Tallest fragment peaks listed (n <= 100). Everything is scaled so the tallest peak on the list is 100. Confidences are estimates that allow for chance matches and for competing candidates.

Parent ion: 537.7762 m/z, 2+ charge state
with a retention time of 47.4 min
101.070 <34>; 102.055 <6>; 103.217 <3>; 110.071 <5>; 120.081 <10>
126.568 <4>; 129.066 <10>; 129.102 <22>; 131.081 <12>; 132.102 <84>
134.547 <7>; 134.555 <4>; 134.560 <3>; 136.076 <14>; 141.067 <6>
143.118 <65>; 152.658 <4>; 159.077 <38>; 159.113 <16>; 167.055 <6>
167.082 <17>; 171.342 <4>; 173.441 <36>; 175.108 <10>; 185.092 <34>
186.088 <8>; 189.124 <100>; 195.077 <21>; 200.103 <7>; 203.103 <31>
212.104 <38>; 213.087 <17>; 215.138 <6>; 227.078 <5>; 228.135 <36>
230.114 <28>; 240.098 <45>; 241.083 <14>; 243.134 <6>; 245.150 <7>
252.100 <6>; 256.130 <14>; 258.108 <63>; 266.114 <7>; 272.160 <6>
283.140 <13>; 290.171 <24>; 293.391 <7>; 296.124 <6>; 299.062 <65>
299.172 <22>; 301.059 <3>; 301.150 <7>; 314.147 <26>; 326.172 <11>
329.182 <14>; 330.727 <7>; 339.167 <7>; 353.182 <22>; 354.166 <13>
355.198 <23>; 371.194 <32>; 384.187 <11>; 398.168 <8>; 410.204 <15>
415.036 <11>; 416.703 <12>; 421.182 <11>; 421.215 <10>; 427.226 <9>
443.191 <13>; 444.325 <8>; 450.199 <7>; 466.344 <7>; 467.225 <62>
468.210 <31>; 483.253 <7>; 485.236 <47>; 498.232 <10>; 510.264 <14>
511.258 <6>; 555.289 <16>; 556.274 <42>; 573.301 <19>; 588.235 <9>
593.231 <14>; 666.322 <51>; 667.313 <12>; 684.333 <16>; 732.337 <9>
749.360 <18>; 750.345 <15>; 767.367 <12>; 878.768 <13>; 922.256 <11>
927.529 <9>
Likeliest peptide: QEINAQTTGL [very strong]
Modified residues: none | Formula: C44H75N13O18 | Mass error: +2.4 ppm | Explained intensity: 56% | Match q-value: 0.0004 | Species: Homo sapiens | Observed mass: 1073.538 Da | Stretches of unproven order: Q1-E2
Identified fragments:
101.070,a1+
102.055,immonium E
131.081,TG-CO internal
132.102,y1+
141.067,TG-H2O internal
159.077,TG internal
175.108,TT-CO internal
185.092,TT-H2O internal
186.088,NA internal
189.124,y2+
200.103,AQ internal
203.103,TT internal
215.138,EI-CO internal
228.135,IN internal
230.114,a2+
240.098,b2-H2O+
241.083,b2-NH3+
243.134,EI internal
258.108,b2+
272.160,y3-H2O+
283.140,AQT-H2O internal
290.171,y3+
299.172,INA internal
301.150,AQT internal
314.147,NAQ internal
353.182,b3-H2O+
354.166,b3-NH3+
371.194,b3+
467.225,b4-H2O+
468.210,b4-NH3+
485.236,b4+
556.274,b5+
666.322,b6-H2O+
684.333,b6+
767.367,b7-H2O+

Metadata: Source organism: Homo sapiens. The analysis was done without digesting the sample with a protease. The peptides were measured on Orbitrap Fusion.